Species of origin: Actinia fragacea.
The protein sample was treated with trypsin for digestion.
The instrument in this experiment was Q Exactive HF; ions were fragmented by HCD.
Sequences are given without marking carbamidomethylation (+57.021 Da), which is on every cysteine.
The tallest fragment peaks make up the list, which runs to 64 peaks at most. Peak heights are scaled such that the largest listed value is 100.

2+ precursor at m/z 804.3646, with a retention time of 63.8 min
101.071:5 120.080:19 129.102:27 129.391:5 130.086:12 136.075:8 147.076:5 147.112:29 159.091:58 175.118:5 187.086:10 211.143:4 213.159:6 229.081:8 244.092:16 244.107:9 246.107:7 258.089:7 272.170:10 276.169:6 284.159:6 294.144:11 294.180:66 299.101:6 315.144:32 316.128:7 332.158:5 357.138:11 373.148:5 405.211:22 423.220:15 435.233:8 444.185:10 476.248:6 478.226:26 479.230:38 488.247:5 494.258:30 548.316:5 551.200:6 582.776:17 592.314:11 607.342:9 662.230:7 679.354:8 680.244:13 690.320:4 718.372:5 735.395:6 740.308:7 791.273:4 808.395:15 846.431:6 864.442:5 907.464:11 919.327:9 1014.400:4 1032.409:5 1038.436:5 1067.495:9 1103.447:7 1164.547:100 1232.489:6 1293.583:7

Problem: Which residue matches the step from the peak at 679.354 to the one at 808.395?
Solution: The step is 129.041; glutamate (E) has residue mass 129.043 and matches it.

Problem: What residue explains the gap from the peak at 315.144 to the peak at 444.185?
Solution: The interval measures 129.041 and matches glutamate (E), residue mass 129.043.

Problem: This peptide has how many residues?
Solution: Length: 13 residues.

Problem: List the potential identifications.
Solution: AGWEPCVEMLYPR, 0.99

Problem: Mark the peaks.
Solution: 101.071 -> a2 | 136.075 -> immonium Y | 159.091 -> immonium W | 175.118 -> y1 | 272.170 -> y2 | 315.144 -> b3 | 373.148 -> GWE internal | 435.233 -> y3 | 444.185 -> b4 | 548.316 -> y4 | 582.776 -> y9++ | 679.354 -> y5 | 808.395 -> y6 | 907.464 -> y7 | 1067.495 -> y8 | 1164.547 -> y9 | 1293.583 -> y10

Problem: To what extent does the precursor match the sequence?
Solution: That is an error of -7.8 ppm, since the calculated m/z is 804.3709.